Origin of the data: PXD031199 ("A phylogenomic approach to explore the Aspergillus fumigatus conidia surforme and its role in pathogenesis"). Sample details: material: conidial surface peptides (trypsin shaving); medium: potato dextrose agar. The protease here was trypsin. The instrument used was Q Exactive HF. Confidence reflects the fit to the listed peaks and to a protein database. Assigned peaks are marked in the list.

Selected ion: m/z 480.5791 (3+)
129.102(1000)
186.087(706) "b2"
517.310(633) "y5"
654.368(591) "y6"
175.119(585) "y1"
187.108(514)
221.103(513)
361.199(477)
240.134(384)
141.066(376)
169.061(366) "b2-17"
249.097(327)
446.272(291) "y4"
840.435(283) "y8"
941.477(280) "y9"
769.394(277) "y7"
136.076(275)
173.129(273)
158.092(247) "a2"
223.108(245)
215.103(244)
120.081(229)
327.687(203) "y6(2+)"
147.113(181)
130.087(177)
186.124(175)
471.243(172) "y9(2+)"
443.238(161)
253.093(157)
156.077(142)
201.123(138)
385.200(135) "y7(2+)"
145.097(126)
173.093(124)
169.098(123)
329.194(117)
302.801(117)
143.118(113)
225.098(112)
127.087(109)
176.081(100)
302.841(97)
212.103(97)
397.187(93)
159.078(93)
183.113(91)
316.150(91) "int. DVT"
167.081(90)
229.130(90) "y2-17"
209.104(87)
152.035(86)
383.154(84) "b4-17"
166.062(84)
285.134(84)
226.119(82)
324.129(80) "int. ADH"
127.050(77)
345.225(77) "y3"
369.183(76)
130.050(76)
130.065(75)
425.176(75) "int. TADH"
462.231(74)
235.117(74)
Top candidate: ANVDVTADHATVAR (high, 99%)
PTMs: none | Elemental formula: C59H98N20O22 | Calculated monoisotopic mass: 1438.7165 Da | Backbone bonds with an ion: 9 of 13 | Order not shown by the fragments: A1-N2, V3-V5, V12-A13